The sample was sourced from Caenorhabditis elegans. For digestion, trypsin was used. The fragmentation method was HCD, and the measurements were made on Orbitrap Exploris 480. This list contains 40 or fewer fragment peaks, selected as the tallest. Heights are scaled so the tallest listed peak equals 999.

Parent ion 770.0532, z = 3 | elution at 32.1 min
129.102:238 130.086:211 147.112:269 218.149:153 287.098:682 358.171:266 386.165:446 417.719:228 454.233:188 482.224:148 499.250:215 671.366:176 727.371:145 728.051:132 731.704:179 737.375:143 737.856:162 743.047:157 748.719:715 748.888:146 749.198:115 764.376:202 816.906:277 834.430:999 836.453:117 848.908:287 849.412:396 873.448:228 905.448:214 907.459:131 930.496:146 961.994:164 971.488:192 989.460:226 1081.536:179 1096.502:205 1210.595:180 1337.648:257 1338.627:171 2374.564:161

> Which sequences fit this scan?
DGNVLLHEM(+15.99)AIQHPTASM(+15.99)IAK, 0.99

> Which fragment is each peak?
  129.102 y1-H2O
  130.086 y1-NH3
  147.112 y1
  218.149 y2
  287.098 b3
  358.171 a4
  386.165 b4
  417.719 y8²⁺
  482.224 b5-NH3
  499.250 b5
  731.704 y20³⁺
  737.375 y7
  737.856 b13²⁺
  748.719 prec-CH4SO³⁺
  764.376 prec-NH3³⁺
  816.906 y15-CH4SO²⁺
  834.430 y8
  848.908 y15²⁺
  849.412 y15²⁺+i
  873.448 y16-CH4SO²⁺
  905.448 y16²⁺
  961.994 y17²⁺
  971.488 y9
  989.460 b18²⁺
  1096.502 b10
  1337.648 b12